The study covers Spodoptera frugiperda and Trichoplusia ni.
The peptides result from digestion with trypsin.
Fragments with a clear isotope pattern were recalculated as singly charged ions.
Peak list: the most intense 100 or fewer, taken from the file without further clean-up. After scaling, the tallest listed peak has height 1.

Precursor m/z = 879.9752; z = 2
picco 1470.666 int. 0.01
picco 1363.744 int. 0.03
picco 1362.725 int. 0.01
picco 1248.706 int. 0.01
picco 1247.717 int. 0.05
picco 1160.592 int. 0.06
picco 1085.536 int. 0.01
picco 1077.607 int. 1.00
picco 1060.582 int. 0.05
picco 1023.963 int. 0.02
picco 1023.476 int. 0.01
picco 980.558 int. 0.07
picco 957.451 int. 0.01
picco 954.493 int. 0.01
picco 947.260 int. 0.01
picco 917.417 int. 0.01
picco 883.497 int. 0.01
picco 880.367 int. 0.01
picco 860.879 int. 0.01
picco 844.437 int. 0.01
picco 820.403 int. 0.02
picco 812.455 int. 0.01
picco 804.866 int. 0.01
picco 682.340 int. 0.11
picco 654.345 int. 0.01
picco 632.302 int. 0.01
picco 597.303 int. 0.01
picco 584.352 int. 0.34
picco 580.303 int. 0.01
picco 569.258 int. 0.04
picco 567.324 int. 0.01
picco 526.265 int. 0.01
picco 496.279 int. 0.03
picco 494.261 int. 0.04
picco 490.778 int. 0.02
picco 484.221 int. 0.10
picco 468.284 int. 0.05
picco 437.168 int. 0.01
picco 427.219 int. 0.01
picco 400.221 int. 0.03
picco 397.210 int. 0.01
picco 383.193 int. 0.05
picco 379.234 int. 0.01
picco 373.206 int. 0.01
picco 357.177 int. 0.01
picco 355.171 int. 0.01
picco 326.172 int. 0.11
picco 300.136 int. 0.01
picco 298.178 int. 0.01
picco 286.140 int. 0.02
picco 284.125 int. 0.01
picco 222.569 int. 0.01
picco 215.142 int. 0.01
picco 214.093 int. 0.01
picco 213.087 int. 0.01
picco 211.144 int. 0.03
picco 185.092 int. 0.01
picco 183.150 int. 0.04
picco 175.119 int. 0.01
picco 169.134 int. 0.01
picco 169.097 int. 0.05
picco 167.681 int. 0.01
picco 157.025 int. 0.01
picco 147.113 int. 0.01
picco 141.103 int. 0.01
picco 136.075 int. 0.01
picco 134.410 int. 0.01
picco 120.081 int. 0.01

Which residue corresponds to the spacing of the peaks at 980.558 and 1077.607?
The spacing of 97.049 matches proline (P), whose residue mass is 97.053.

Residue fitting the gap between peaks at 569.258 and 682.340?
Peak-to-peak difference 113.082; matches leucine or isoleucine (L/I), residue mass 113.084.

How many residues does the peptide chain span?
Number of residues: 17.

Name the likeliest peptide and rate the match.
ADPLDGLPPALDPLQAR (confidence 99%)

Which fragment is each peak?
141.103 internal PA-28; 169.097 internal PA; 175.119 y1; 183.150 internal PL-28; 185.092 internal DP-28; 211.144 internal PL; 213.087 internal DP; 284.125 b3; 286.140 internal LDG; 326.172 internal DPL; 379.234 internal LPPA; 383.193 internal PLDG; 397.210 b4; 490.778 y9^2; 494.261 internal PPALD; 496.279 internal PLDGL; 567.324 y5-17; 569.258 b6; 584.352 y5; 654.345 a7; 682.340 b7; 812.455 y7; 883.497 y8; 980.558 y9; 1060.582 b11; 1077.607 y10; 1247.717 y12; 1362.725 y13

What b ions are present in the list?
b3, b4, b6, b7 and b11.